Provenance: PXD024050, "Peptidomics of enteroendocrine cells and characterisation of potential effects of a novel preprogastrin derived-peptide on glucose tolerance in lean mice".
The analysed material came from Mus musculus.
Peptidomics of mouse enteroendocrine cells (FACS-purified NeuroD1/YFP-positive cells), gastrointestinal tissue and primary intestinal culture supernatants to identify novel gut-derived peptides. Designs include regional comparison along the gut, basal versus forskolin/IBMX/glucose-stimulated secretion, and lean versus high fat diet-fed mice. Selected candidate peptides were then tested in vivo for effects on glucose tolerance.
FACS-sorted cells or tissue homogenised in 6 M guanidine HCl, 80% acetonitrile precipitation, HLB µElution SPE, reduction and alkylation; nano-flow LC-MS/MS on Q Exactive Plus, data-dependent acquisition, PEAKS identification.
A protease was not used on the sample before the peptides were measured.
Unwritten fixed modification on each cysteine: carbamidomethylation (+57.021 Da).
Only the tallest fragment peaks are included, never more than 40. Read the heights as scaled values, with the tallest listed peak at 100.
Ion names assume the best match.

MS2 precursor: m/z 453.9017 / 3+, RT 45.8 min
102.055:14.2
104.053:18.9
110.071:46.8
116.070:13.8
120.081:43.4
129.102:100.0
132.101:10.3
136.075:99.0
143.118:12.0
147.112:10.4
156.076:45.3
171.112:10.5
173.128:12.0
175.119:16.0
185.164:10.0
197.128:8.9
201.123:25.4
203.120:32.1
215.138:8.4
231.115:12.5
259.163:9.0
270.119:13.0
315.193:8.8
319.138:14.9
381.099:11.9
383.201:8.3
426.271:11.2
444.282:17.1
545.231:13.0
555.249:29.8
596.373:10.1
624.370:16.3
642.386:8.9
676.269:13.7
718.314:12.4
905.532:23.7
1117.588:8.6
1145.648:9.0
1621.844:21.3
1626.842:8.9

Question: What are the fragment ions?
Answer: 156.076 (y1) | 270.119 (y2) | 383.201 (y3) | 555.249 (y5) | 718.314 (y6) | 444.282 (b4) | 642.386 (b6) | 426.271 (b4-H2O) | 624.370 (b6-H2O) | 110.071 (Imm-H) | 136.075 (Imm-Y)

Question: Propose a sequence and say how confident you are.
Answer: KLTTPTYGDLNH
P(correct): 99%
Runners-up: none in contention